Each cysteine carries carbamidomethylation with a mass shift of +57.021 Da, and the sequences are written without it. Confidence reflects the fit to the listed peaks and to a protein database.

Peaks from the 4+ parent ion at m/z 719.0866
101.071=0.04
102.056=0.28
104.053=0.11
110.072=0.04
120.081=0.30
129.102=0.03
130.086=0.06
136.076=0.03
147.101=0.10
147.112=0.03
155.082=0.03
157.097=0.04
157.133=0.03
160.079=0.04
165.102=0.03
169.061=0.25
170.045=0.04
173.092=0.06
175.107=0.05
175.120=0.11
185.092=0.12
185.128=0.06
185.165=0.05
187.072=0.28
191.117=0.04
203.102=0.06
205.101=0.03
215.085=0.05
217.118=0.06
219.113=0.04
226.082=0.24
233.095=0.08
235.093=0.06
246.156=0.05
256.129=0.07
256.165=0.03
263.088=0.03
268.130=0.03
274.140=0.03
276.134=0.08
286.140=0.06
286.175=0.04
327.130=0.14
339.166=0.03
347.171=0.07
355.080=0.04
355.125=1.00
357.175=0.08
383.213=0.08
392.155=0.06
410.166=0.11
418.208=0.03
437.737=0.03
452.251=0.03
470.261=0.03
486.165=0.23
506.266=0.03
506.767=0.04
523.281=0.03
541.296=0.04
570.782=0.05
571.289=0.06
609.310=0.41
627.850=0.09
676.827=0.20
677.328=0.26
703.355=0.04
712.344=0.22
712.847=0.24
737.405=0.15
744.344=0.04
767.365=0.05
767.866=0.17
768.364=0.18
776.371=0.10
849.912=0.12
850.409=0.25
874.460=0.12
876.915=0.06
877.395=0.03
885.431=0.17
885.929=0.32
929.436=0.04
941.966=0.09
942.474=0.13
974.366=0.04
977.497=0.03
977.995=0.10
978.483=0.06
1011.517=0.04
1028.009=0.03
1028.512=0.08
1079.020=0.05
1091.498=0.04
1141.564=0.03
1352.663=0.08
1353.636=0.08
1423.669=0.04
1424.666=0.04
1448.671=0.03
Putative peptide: AN(-17.03)GEMMTTTALAFQAPDEHHKPEHAR
Certainty: moderate
Peaks accounted for: y1 (175.120) | y2 (246.156) | y3 (383.213) | y5 (609.310) | y6 (737.405) | y7 (874.460) | y7++ (437.737) | y8 (1011.517) | y8++ (506.266) | y9++ (570.782) | y11 (1352.663) | y11++ (676.827) | y12 (1423.669) | y12++ (712.344) | y13++ (776.371) | y14++ (849.912) | y15++ (885.431) | y16++ (941.966) | y17++ (977.497) | y18++ (1028.009) | b2 (169.061) | b3 (226.082) | b4 (355.125) | b5 (486.165) | y13-H2O++ (767.365) | y13-NH3++ (767.866) | y15-NH3++ (876.915) | b10-NH3 (974.366) | a4 (327.130) | int(TA-H2O) (155.082) | int(AL-CO) (157.133) | int(TA) (173.092) | int(TT-CO) (175.107) | int(TT-H2O) (185.092) | int(AL) (185.128) | int(GE) (187.072) | int(AF-CO) (191.117) | int(TT) (203.102) | int(MT-CO) (205.101) | int(MT-H2O) (215.085) | int(AF) (219.113) | int(MT) (233.095) | int(MM-CO) (235.093) | int(TTA-H2O) (256.129) | int(ALA) (256.165) | int(MM) (263.088) | int(TTA) (274.140) | int(FQ) (276.134) | int(TAL) (286.175) | int(AFQ) (347.171) | int(AFQA) (418.208) | int(PDEHHK) (744.344) | Imm-Q (101.071) | Imm-E (102.056) | Imm-M (104.053) | Imm-H (110.072) | Imm-F (120.081) | y8++ M+1 (506.767) | y9++ M+1 (571.289) | y11++ M+1 (677.328) | y12++ M+1 (712.847) | y13-NH3++ M+1 (768.364) | y15++ M+1 (885.929) | y16++ M+1 (942.474) | y12 M+1 (1424.666)

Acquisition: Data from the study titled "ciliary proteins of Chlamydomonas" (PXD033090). The sample comes from Chlamydomonas reinhardtii. Experimental condition: strain: 21gr (CC-1690, mt+); genotype: wild type; material: cilia. Proteolysis: trypsin. Mass spectrometer: Q Exactive HF. Fragmentation method: HCD.